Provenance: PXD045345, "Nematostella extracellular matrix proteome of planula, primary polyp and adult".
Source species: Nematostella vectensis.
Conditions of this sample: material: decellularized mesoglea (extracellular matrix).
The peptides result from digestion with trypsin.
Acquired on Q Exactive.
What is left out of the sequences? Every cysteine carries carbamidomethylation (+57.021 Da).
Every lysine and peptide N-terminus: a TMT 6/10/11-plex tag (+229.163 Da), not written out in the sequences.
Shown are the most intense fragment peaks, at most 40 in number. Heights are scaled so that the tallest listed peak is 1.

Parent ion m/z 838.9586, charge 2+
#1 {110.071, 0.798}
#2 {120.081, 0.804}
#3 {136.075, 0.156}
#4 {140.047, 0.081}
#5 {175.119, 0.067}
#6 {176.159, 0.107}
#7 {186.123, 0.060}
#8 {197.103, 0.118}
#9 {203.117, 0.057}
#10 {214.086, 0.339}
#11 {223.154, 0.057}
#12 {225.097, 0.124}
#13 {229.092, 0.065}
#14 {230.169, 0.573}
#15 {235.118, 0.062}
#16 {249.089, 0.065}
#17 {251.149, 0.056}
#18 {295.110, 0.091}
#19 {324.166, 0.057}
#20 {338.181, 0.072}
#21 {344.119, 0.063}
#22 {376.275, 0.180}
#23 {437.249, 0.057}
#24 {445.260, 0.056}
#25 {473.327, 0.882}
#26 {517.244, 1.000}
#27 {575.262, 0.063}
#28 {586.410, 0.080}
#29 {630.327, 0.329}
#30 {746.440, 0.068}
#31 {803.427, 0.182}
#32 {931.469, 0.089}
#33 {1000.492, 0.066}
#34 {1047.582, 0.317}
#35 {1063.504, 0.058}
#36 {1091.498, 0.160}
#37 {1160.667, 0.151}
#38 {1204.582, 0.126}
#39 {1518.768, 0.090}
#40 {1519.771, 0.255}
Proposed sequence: GDDLPGFCLPK (confidence 0.99)
Precursor error: +1.0 ppm
Intensity explained: 60%
Cleavages seen: 6 of 10
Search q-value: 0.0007
From protein: TOG domain-containing protein (NEMVEDRAFT_v1g168356, A7SAH1)
Precursor neutral mass: 1675.903 Da
Order taken from the database: G1-D3, P5-F7
Fragment ions:
m/z 120.081: immonium F
m/z 230.169: cleaved tag
m/z 376.275: y1
m/z 473.327: y2
m/z 517.244: b3
m/z 575.262: int PGFCL
m/z 586.410: y3
m/z 630.327: b4
m/z 746.440: y4
m/z 931.469: b7
m/z 1047.582: y7
m/z 1063.504: a8
m/z 1091.498: b8
m/z 1160.667: y8
m/z 1204.582: b9